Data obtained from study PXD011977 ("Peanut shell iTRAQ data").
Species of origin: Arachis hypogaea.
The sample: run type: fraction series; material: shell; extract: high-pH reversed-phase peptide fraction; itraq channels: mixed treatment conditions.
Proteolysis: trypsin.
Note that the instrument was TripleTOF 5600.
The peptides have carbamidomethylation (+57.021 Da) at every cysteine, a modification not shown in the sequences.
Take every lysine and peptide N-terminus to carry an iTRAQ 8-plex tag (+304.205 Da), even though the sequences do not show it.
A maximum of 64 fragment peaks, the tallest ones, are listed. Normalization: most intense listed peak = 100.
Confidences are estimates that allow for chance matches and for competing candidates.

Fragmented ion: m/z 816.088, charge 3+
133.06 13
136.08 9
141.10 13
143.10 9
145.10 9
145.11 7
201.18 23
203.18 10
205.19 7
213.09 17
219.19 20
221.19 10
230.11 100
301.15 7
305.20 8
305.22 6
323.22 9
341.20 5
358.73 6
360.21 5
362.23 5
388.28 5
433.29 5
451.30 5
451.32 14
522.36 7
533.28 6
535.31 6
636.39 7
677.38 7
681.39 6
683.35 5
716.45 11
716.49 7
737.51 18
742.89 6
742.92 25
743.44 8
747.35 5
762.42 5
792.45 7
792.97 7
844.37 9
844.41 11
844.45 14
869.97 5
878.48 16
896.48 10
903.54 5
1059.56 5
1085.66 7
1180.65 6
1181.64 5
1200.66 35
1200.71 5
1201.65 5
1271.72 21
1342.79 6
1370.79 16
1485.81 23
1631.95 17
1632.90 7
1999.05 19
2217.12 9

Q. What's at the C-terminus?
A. Residue: asparagine (N).

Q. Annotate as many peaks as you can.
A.
- 133.06: y1 +N
- 230.11: y2 +P
- 301.15: y3 +A
- 737.51: b1 +K
- 1085.66: b4 +YGQ
- 1200.66: b5 +D
- 1271.72: b6 +A
- 1370.79: b7 +V
- 742.92: b8++ +N
- 792.45: b9++ +V
- 878.48: b11++ +GD
- 1999.05: b14 +EGG
- 2217.12: b16 +FA
- 213.09: y2-NH3
- 677.38: b7-NH3++
- 869.97: b11-NH3++
- 1342.79: a7
- 136.08: imm. Y

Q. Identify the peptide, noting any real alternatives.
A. KYGQDAVNVGDEGGFAPN, probability 99%

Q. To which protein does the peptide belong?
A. phosphopyruvate hydratase (Ahy_B06g082926, A0A444YP26), residues 204 to 221; number of other genes with the same peptide: 1.

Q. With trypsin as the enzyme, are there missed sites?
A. 1, after K1.

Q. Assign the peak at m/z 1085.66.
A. m/z 1085.66, ion b4, the first 4 residues (KYGQ), charge 1+.

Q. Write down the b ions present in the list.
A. b1, b4, b5, b6, b7, b8, b9, b11, b14 and b16.